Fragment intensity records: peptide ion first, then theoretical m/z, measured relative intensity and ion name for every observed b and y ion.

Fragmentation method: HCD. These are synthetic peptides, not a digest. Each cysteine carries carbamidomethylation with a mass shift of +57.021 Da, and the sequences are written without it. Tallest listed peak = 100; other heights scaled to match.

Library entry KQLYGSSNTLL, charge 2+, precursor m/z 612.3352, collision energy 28
979.484; 100 "b9"
490.246; 83 "b9++"
245.186; 31 "y2"
878.437; 29 "b8"
1092.568; 19 "b10"
533.308; 18 "b4"
132.102; 17 "y1"
370.245; 17 "b3"
764.394; 11 "b7"
677.362; 9 "b6"
590.330; 5 "b5"
257.161; 4 "b2"
439.722; 4 "b8++"
546.788; 4 "b10++"
854.425; 4 "y8"
346.234; 2 "y3"
691.362; 2 "y7"

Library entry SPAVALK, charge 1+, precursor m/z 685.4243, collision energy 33
426.235; 100 "b5"
256.129; 90 "b3"
331.234; 59 "y3"
355.198; 57 "b4"
430.302; 31 "y4"
539.319; 28 "b6"
260.197; 19 "y2"
147.113; 17 "y1"
185.092; 17 "b2"
598.392; 9 "y6"
501.340; 8 "y5"

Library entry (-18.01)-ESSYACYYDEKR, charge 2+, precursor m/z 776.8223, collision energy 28
449.167; 100 "b4"
1033.441; 95 "y7"
873.410; 82 "y6"
520.204; 80 "b5"
710.347; 78 "y5"
1104.478; 57 "y8"
552.743; 48 "y8++"
517.224; 43 "y7++"
547.283; 42 "y4"
303.214; 38 "y2"
432.257; 35 "y3"
175.119; 28 "y1"
634.274; 21 "y9++"
680.234; 17 "b6"
677.790; 16 "y10++"
286.103; 4 "b3"
843.298; 4 "b7"
437.209; 3 "y6++"
1267.541; 3 "y9"
721.306; 2 "y11++"
1006.361; 2 "b8"

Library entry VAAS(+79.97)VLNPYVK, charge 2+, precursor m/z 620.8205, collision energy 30
147.113; 100 "y1"
733.424; 94 "y6"
506.297; 74 "y4"
171.113; 73 "b2"
620.340; 52 "y5"
246.181; 46 "y2"
242.150; 24 "b3"
999.491; 21 "y8"
832.493; 20 "y7"
571.286; 11 "y10++"
1141.565; 10 "y10"
1070.528; 9 "y9"